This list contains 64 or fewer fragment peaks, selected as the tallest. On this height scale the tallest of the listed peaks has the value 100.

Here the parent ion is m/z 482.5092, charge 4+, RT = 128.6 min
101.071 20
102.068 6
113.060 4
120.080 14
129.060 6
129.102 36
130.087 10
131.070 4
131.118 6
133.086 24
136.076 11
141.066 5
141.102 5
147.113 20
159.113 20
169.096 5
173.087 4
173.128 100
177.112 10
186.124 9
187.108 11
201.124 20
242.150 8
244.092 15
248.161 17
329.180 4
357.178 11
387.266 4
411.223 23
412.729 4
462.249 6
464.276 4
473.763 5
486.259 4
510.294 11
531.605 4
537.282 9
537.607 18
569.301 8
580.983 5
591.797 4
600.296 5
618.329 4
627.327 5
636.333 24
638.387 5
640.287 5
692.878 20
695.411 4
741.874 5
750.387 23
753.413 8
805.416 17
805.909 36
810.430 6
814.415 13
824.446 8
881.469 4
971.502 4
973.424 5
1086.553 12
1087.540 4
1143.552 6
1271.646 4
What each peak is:
- y1, 147.113
- y2, 248.161
- y3, 411.223
- y4, 510.294
- y5, 638.387
- y6, 753.413
- y7, 824.446
- y7²⁺, 412.729
- y8, 971.502
- y8²⁺, 486.259
- y9, 1086.553
- y10, 1271.646
- y10²⁺, 636.333
- y11²⁺, 692.878
- y11³⁺, 462.249
- y12²⁺, 750.387
- y13²⁺, 814.415
- y14³⁺, 580.983
- b2, 187.108
- y1-H2O, 129.102
- y1-NH3, 130.087
- y10-H2O²⁺, 627.327
- y12-NH3²⁺, 741.874
- y13-H2O²⁺, 805.416
- y13-NH3²⁺, 805.909
- b2-H2O, 169.096
- a2, 159.113
- int. SL-CO, 173.128
- int. SL, 201.124
- int. LQ, 242.150
- int. QD, 244.092
- int. SLQ, 329.180
- int. LQD, 357.178
- imm Q, 101.071
- imm F, 120.080
- imm Y, 136.076
Proposed peptides:
1) VSLQDIK[Carbamidomethyl]DFADKVYTK	65%
2) VSLQDIKD[Carbamidomethyl]FADKVYTK	10%
Observed mass: 1926.008 Da

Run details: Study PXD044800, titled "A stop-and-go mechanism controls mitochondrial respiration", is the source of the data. Derived from Saccharomyces cerevisiae. Experimental condition: material: mitochondria. Proteins were subjected to digestion with trypsin. Mass spectrometer used: Orbitrap Exploris 480.